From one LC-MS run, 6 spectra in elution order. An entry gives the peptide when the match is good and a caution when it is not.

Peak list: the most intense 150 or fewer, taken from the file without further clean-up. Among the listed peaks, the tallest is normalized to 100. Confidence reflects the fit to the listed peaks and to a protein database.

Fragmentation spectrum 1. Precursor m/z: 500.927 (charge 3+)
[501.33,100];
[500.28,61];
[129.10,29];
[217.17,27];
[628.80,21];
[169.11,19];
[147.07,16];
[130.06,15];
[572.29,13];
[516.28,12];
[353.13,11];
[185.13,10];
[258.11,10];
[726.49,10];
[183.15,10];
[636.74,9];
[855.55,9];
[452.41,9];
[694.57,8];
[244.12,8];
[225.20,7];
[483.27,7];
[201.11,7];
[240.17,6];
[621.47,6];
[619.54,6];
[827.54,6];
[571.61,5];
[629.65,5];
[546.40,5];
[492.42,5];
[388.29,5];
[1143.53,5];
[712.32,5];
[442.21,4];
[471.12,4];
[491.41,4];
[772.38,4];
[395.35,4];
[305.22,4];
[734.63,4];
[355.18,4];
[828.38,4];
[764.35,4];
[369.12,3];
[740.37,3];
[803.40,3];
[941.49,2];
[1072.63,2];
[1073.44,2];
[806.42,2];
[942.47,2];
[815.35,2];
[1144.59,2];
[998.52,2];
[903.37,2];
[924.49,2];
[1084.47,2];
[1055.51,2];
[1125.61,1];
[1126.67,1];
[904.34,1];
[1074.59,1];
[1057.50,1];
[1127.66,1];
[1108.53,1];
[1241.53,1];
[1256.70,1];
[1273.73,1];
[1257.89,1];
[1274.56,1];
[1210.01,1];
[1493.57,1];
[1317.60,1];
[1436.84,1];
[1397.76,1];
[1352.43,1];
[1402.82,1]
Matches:
  IMLAMLDRDHTGK [possible, 50%]
  IMIAMLDRDHTGK [possible, 50%]
The sequence fits with Ile and with Leu.
Peaks accounted for (top candidate): y1 (147.07), y3 (305.22), y4 (442.21), y8 (941.49), y8^2+ (471.12), y9 (1072.63), y10 (1143.53), y10^2+ (572.29), y11 (1256.70), y11^2+ (628.80), y12^2+ (694.57), b12^3+ (452.41), y1-18 (129.10), y8-17 (924.49), y9-17 (1055.51), y10-18 (1125.61), a2 (217.17), y10 isotope (1144.59), y11 isotope (1257.89)

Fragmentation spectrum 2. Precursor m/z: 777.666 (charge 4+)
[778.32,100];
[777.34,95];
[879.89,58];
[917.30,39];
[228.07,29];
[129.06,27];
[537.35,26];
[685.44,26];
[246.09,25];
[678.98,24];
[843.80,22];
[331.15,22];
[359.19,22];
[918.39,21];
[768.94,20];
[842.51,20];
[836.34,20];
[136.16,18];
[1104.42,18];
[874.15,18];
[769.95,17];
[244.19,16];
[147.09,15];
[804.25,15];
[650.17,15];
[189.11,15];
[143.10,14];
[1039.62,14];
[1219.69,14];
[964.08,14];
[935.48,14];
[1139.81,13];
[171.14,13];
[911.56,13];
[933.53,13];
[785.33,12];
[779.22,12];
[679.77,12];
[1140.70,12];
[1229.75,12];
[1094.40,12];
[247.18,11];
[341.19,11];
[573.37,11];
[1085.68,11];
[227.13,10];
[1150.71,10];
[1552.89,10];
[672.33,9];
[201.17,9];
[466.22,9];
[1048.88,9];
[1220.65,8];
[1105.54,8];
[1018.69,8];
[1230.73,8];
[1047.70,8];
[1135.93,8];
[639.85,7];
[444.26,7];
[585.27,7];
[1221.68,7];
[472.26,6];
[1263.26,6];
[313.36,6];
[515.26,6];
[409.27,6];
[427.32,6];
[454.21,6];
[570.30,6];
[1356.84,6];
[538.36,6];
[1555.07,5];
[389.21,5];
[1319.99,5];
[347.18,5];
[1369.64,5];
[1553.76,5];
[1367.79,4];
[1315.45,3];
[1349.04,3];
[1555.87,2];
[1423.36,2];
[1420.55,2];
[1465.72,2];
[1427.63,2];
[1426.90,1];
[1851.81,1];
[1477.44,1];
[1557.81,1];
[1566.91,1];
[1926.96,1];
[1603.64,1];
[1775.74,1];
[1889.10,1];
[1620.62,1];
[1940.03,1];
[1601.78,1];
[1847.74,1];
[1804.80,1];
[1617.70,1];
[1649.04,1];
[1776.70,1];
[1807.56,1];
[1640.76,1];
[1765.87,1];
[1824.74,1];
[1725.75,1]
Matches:
  STGLILDSGSTHTTAIPVHDGYVLQQGIVK [probable, 90%]
Share of listed intensity explained: 34%; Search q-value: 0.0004; Order taken from the database: S1-T2, G3-I5, L6-S10, T11-I16, P17-V18, Y22-V23, Q25-V29
Peaks accounted for: y1 (147.09), y6 (672.33), y7 (785.33), y9 (1047.70), y10 (1104.42), y11 (1219.69), y12^2+ (678.98), y14 (1552.89), y25^3+ (879.89), b2 (189.11), b5 (472.26), b10^2+ (466.22), y1-18 (129.06), b5-18 (454.21), a4 (331.15), a5 (444.26), b3-18 or y2-18 (228.07), b3 or y2 (246.09), y3-18 or b4-18 (341.19), y3 or b4 (359.19), y26^3+ or b27^3+ (917.30), imm Y (136.16), y10 isotope (1105.54), y11 isotope (1220.65), y14 isotope (1553.76)

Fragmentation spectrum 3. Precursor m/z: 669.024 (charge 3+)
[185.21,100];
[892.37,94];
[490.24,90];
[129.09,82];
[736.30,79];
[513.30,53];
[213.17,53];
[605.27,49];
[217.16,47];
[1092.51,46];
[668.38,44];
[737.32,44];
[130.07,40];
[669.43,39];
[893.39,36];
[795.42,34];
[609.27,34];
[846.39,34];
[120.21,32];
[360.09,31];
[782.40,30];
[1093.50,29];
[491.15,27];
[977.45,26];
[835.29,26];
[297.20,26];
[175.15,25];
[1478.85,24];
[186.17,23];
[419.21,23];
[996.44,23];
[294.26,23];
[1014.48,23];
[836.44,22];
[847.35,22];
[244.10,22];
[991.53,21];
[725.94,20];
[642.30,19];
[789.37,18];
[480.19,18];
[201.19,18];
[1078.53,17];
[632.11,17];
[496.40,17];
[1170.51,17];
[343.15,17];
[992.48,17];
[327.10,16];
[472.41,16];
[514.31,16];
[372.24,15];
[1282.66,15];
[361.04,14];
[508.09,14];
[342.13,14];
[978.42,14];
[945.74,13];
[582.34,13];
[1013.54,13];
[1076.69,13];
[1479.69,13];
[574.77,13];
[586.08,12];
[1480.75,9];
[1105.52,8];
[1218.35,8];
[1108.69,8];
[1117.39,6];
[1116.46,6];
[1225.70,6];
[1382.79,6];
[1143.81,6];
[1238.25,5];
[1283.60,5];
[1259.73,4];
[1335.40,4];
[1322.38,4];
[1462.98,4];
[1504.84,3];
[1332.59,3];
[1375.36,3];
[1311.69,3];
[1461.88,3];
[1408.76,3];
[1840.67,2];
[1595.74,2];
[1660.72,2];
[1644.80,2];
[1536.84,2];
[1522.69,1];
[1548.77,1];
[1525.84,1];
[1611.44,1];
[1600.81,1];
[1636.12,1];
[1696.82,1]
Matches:
  IVEGKPVGFSVGVMDAPFR [confident, 99%]
Share of listed intensity explained: 45%; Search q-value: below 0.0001; Order taken from the database: I1-V2, G4-K5, P6-V7, P17-F18
Peaks accounted for: y1 (175.15), y3 (419.21), y4 (490.24), y5 (605.27), y6 (736.30), y7 (835.29), y8 (892.37), y9 (991.53), y9^2+ (496.40), y10 (1078.53), y11 (1225.70), y12 (1282.66), y12^2+ (642.30), y14 (1478.85), b2 (213.17), b3 (342.13), b10 (1014.48), b10^2+ (508.09), b12 (1170.51), b12^2+ (586.08), b14-18 (1382.79), a2 (185.21), imm F (120.21), y4 isotope (491.15), y6 isotope (737.32), y8 isotope (893.39), y9 isotope (992.48), y12 isotope (1283.60), y14 isotope (1479.69)

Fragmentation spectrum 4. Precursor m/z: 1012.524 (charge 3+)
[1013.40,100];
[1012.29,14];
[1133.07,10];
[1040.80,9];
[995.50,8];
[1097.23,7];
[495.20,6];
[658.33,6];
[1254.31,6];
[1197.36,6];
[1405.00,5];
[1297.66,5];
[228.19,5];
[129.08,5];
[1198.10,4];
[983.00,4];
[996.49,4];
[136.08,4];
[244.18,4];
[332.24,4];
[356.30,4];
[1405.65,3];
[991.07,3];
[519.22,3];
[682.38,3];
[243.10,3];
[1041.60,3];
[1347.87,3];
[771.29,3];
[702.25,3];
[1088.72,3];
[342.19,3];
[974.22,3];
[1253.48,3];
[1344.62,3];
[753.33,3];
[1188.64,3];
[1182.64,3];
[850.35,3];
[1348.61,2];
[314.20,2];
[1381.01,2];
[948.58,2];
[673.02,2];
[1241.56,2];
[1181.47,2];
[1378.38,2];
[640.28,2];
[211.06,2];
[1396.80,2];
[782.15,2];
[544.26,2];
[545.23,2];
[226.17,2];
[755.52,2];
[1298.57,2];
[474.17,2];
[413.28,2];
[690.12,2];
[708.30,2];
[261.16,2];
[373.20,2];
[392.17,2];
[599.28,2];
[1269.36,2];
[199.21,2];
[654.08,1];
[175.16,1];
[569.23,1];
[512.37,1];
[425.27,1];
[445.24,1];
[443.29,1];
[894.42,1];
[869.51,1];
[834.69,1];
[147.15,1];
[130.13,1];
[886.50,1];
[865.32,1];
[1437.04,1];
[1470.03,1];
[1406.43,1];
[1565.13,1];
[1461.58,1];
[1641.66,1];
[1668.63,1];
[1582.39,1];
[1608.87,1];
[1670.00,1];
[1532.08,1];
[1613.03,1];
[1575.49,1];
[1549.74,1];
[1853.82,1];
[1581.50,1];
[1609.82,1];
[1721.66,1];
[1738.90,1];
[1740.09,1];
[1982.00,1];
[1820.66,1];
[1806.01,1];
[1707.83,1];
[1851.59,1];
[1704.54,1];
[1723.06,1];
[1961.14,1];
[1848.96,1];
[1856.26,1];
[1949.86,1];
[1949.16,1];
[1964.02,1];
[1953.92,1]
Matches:
  VQNTSLEAIVQNASSDHQGIQLSAVQAAR [confident, 99%]
Share of listed intensity explained: 20%; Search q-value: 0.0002; Order taken from the database: V1-Q2, V10-N12, S14-D16, Q18-L22, S23-A24, Q26-A28
Peaks accounted for: y1 (175.16), y4 (445.24), y5 (544.26), y7 (702.25), y12 (1241.56), y13^2+ (690.12), y16^2+ (834.69), y17 (1738.90), y20^2+ (1040.80), y21^2+ (1097.23), y22^2+ (1133.07), y23^2+ (1197.36), y24^2+ (1253.48), y25^3+ (865.32), y26^2+ (1347.87), y27^2+ (1405.00), b3 (342.19), b4 (443.29), y15-18^2+ (782.15), b2-17 (211.06), b4-18 (425.27), b5-18 (512.37), a3 (314.20), y17 isotope (1740.09)

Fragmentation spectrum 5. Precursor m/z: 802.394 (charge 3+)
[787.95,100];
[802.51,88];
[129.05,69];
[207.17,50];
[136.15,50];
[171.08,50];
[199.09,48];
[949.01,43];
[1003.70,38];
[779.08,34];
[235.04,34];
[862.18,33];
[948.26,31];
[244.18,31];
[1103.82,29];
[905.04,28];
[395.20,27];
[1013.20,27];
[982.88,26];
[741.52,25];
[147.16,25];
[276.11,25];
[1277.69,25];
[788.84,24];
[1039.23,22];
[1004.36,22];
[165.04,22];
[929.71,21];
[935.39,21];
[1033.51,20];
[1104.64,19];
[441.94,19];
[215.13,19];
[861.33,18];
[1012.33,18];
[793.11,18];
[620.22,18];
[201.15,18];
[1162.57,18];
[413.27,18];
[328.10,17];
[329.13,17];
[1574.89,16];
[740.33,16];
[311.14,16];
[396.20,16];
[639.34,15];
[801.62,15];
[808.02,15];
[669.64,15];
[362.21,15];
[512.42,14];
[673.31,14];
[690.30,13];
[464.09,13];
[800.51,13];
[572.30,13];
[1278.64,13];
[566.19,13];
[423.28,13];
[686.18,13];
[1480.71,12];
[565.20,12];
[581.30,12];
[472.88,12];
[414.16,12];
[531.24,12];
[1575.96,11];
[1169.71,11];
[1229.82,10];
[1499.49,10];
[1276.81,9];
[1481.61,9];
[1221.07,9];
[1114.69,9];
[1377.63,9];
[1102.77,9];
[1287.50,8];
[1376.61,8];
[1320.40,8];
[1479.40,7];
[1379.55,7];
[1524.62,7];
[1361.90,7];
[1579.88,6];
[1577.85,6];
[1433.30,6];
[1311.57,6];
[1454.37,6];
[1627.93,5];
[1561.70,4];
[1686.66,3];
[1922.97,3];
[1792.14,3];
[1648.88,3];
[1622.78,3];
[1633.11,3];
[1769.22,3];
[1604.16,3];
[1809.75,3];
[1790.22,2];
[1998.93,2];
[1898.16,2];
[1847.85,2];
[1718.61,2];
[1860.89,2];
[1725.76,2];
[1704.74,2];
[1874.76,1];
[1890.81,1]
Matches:
  SFFQSSFPTVDEVNSLRSETK [confident, 98%]
Share of listed intensity explained: 33%; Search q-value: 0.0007; Order taken from the database: S1-F2, F3-Q4, P8-T9, V13-L16, S18-T20
Peaks accounted for: y1 (147.16), y4 (464.09), y5 (620.22), y9 (1033.51), y10 (1162.57), y11 (1277.69), y11^2+ (639.34), y12 (1376.61), y14 (1574.89), y14^2+ (787.95), y15^2+ (861.33), y16^2+ (905.04), y17^2+ (948.26), b2 (235.04), b10^2+ (565.20), y1-18 (129.05), y14-18^2+ (779.08), y18-18^2+ (1003.70), a2 (207.17), b9-17 or y18^2+ (1012.33), y11 isotope (1278.64), y14 isotope (1575.96)

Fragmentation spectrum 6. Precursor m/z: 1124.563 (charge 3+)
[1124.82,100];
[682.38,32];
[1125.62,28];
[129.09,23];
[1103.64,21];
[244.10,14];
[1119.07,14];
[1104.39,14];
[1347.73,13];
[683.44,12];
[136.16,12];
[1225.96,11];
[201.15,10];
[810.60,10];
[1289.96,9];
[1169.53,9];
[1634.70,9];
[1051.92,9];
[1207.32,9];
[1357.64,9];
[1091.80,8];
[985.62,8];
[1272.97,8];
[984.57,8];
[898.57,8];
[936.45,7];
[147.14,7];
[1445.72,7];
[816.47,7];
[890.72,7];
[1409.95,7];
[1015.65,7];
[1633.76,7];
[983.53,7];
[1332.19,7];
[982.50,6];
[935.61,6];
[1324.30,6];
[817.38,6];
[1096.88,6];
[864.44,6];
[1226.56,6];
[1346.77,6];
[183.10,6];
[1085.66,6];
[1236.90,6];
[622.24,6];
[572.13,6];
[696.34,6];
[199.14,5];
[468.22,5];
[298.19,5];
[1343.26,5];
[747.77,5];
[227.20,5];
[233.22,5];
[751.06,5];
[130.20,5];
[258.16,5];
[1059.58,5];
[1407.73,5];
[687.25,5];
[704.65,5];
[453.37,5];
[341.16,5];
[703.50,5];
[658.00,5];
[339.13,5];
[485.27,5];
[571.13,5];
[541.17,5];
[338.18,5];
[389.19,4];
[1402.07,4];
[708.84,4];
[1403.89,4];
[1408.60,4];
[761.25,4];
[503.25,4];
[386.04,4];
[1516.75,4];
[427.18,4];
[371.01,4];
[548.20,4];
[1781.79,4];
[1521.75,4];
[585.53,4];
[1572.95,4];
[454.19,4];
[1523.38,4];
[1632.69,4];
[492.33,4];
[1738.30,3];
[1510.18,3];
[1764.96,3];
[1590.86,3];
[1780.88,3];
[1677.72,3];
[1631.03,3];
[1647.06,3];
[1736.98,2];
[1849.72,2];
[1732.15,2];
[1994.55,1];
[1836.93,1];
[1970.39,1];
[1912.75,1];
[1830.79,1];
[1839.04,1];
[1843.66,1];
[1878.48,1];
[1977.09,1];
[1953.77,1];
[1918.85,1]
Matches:
  AFSM(ox)IIDKLEEDISSSMTNSTASSKPPVTLR [confident, 98%]
Share of listed intensity explained: 23%; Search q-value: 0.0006; Order taken from the database: A1-I5, E11-D12, S14-T18, N19-A22, P27-V28, T29-R31
Peaks accounted for: y3 (389.19), y5 (585.53), y6 (682.38), y7 (810.60), y9 (984.57), y13 (1357.64), y19^2+ (982.50), y21^2+ (1104.39), y22^2+ (1169.53), y23^2+ (1225.96), y24^2+ (1289.96), y25^3+ (898.57), y26^2+ (1403.89), y26^3+ (936.45), b13 (1521.75), y12-17 (1226.56), b2-18 (201.15), b5-18 (548.20), b24-18^2+ or b24-17^2+ (1272.97), y6 isotope (683.44)

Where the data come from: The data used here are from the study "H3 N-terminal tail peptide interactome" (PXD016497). Organism of origin: Xenopus laevis. Recorded for this sample: material: egg extract; extract: biotinylated H3.3 N-terminal tail peptide pull-down, streptavidin beads. Enzyme: trypsin. Mass spectrometer: Orbitrap Fusion. Fragmentation method: HCD. Fragments were measured at unit resolution, so match them within 0.5 m/z.